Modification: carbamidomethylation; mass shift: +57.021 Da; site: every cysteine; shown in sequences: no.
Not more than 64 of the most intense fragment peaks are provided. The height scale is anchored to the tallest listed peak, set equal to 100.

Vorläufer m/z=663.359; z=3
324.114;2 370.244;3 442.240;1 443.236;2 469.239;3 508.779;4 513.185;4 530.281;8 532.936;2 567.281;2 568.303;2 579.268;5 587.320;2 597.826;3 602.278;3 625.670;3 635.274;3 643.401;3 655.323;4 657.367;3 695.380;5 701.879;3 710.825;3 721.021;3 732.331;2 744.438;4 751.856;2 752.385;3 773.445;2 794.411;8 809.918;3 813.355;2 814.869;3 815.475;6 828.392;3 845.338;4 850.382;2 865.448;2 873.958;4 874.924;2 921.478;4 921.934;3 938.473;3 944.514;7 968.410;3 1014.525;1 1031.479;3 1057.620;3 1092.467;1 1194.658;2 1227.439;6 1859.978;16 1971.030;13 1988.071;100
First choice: KLQSEHAHLEATINQLR, probability 0.99
Mods: none
Formula: C85H142N28O27
Bond coverage: 8 of 16
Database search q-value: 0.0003
Protein match: Early endosome antigen 1 (Eea1, Q8BL66)
Residues: 257-273
What each peak is: 370.244 [b3+]; 568.303 [b5-H2O+]; 597.826 [y10++]; 657.367 [precursor-H2O+++]; 701.879 [y12++]; 744.438 [y6+]; 794.411 [b7+]; 809.918 [y14++]; 815.475 [y7+]; 865.448 [y15-NH3++]; 873.958 [y15++]; 921.478 [y16-H2O++]; 944.514 [y8+]; 1194.658 [y10+]; 1859.978 [y16+]; 1988.071 [precursor+]

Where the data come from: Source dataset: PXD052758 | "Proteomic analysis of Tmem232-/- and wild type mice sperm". The origin of the sample is Mus musculus. Recorded for this sample: material: sperm from caudal epididymis; time: 8 weeks old; multiplexed genotypes: Tmem232 knockout and wild type. Protease for the digest: trypsin. Recorded on timsTOF Pro. Fragments with a clear isotope pattern were recalculated as singly charged ions.